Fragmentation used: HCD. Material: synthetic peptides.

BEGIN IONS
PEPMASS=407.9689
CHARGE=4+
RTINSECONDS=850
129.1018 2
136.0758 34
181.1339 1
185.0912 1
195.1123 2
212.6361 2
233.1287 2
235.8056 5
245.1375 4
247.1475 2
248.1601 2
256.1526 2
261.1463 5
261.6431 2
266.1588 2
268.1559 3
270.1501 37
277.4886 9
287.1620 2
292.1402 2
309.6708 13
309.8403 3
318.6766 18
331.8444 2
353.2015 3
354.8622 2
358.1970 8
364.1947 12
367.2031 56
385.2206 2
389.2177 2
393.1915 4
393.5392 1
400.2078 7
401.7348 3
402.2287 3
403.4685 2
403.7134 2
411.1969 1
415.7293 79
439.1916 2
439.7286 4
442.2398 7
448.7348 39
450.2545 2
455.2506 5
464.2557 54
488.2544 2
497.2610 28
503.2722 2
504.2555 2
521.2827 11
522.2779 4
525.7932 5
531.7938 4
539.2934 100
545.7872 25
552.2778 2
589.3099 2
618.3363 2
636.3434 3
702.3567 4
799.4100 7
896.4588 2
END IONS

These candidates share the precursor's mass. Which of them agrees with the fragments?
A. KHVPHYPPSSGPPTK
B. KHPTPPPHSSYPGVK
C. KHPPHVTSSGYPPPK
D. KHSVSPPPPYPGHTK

D; KHSVSPPPPYPGHTK.

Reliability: almost certain, 99%
Assigned peaks:
129.1018 → y_1-H2O
136.0758 → imm. Y
185.0912 → int. SP
195.1123 → int. PP
245.1375 → b_7+++
248.1601 → y_2
261.1463 → b_5-H2O++
266.1588 → b_2
270.1501 → b_5++
277.4886 → b_8+++
292.1402 → int. PGH
309.6708 → b_6-H2O++
309.8403 → b_9+++
318.6766 → b_6++
331.8444 → y_9+++
358.1970 → b_7-H2O++
364.1947 → b_10+++
367.2031 → b_7++
385.2206 → y_3
389.2177 → int. PPPP
400.2078 → y_7++
403.4685 → precursor-H2O++++
403.7134 → precursor-NH3++++
411.1969 → int. HSVS
415.7293 → b_8++
439.7286 → y_8-H2O++
442.2398 → y_4
448.7348 → y_8++
455.2506 → b_9-H2O++
464.2557 → b_9++
488.2544 → y_9-H2O++
497.2610 → y_9++
521.2827 → b_5-H2O
539.2934 → b_5
545.7872 → b_10++
552.2778 → int. PPPPY
618.3363 → b_6-H2O
636.3434 → b_6
702.3567 → y_6
799.4100 → y_7
896.4588 → y_8